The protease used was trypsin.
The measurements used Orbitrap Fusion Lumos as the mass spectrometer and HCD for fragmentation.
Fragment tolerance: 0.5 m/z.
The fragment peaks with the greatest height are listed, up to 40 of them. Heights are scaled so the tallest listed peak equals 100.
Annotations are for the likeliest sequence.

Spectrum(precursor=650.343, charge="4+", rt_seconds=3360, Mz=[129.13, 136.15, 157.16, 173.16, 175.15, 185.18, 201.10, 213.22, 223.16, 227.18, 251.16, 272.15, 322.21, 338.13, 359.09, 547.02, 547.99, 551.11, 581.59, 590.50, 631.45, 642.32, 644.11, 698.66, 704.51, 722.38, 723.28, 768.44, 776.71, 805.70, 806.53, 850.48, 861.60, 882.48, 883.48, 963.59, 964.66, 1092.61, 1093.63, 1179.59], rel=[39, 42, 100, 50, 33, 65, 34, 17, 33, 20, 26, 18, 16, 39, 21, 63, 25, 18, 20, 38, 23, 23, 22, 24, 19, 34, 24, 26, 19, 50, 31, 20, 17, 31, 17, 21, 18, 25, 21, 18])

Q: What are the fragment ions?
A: 136.15 (imm Y), 157.16 (a_2 or y_1-H2O), 175.15 (y_1), 185.18 (b_2), 272.15 (b_3), 547.02 (y_9 2+), 590.50 (y_10 2+), 631.45 (y_5), 698.66 (y_18 3+), 722.38 (y_19 3+), 768.44 (y_6), 776.71 (y_20 3+), 805.70 (y_21 3+), 882.48 (y_7), 883.48 (y_7 iso1), 1092.61 (y_9), 1093.63 (y_9 iso1), 1179.59 (y_10)

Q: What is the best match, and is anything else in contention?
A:
#1 ALSYASLDKEDLLSPINHNTLQR, 0.99

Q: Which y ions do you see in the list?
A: y1, y5, y6, y7, y9, y10, y18, y19, y20 and y21.

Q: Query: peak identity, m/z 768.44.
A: The peak at m/z 768.44 is assigned to y_6, which represents the last 6 residues (HNTLQR), charge 1+.

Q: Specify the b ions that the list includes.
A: b2 and b3.

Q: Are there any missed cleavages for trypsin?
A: 1, after K9.